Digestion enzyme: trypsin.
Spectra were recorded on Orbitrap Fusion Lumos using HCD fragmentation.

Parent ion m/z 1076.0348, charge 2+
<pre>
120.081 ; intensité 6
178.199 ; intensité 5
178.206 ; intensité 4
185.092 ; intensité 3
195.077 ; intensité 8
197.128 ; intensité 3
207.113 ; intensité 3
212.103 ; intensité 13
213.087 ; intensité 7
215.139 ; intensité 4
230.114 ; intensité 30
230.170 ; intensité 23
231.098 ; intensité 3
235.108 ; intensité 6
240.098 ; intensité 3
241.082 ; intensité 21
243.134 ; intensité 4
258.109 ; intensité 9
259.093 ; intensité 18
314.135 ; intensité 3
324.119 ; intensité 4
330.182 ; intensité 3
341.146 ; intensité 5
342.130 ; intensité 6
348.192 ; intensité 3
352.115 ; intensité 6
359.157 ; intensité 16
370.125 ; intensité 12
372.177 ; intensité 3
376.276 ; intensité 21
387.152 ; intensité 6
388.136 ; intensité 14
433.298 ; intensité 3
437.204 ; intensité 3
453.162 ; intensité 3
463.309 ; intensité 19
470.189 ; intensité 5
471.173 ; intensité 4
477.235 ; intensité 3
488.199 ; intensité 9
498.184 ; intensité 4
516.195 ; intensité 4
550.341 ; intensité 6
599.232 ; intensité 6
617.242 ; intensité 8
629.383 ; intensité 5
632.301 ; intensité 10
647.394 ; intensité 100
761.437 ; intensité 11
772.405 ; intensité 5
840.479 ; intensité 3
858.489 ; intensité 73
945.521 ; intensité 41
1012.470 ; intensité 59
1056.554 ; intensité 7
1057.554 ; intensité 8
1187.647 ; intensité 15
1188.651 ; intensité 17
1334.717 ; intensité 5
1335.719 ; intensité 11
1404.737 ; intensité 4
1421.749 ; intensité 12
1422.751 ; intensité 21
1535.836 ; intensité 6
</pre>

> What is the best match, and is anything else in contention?
* TQEEEISFLESPNPSSK[TMT6plex], probability 0.99

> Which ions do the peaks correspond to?
  376.276 y1 +K[TMT6plex]
  463.309 y2 +S
  550.341 y3 +S
  647.394 y4 +P
  761.437 y5 +N
  858.489 y6 +P
  945.521 y7 +S
  1187.647 y9 +LE
  1334.717 y10 +F
  1421.749 y11 +S
  230.114 b2 +TQ
  359.157 b3 +E
  488.199 b4 +E
  617.242 b5 +E
  629.383 y4-H2O
  840.479 y6-H2O
  1056.554 y8-H2O
  212.103 b2-H2O
  213.087 b2-NH3
  341.146 b3-H2O
  342.130 b3-NH3
  470.189 b4-H2O
  471.173 b4-NH3
  599.232 b5-H2O
  185.092 internal-SP
  207.113 internal-SF-CO
  215.139 internal-EI-CO
  231.098 internal-EE-CO
  235.108 internal-SF
  240.098 internal-QE-H2O
  241.082 internal-EE-H2O
  243.134 internal-EI
  258.109 internal-QE
  259.093 internal-EE
  314.135 internal-ESP
  330.182 internal-ISF-H2O
  348.192 internal-ISF
  370.125 internal-EEE-H2O
  372.177 internal-EEI
  387.152 internal-QEE
  388.136 internal-EEE
  477.235 internal-EISF
  516.195 internal-QEEE
  120.081 imm(F)
  230.170 tag ion
  1057.554 y8-H2O 13C
  1188.651 y9 13C
  1422.751 y11 13C

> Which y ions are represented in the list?
y1, y2, y3, y4, y5, y6, y7, y9, y10 and y11.

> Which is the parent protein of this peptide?
Protein sel-1 homolog 1 (Sel1l, Q9Z2G6), residues 82 to 98.

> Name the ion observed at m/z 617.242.
m/z 617.242, ion b5, the first 5 residues (TQEEE), charge 1+.

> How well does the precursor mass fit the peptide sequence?
Theoretical m/z 1076.0364; mass error -1.5 ppm.